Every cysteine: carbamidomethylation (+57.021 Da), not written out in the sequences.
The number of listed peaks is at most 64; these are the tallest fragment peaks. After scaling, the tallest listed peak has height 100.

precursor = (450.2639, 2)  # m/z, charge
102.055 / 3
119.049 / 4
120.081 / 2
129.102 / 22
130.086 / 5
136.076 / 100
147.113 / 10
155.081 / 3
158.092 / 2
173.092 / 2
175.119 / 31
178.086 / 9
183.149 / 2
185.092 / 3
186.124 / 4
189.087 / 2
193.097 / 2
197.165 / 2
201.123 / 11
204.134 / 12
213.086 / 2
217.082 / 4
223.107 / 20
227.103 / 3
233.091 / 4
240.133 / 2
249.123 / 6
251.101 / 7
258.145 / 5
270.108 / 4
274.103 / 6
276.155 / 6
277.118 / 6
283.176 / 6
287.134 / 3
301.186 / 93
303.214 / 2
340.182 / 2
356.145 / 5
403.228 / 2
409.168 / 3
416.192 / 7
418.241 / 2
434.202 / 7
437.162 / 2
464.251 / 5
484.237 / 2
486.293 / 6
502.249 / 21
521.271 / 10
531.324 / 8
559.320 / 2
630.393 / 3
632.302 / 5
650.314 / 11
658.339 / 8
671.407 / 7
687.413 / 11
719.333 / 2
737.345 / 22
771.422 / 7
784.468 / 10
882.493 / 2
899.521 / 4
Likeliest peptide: KLGVPEEK - 0.90
Modified residues: none; Formula: C40H70N10O13; Theoretical neutral mass: 898.5124 Da; Cleavages seen: 5 of 7; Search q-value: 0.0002; Measured neutral mass: 898.513 Da; Order taken from the database: G3-V4, P5-E6
Peak assignments:
| m/z | ion |
|---|---|
| 147.113 | y1 |
| 276.155 | y2 |
| 502.249 | y4 |
| 658.339 | y6 |
| 771.422 | y7 |
| 129.102 | y1-H2O |
| 130.086 | y1-NH3 |
| 258.145 | y2-H2O |
| 484.237 | y4-H2O |
| 899.521 | p |
| 102.055 | immonium E |

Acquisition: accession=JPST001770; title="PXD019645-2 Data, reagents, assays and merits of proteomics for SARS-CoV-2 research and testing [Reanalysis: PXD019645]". Proteolytic enzyme: trypsin. The mass spectrometer was Orbitrap Fusion Lumos.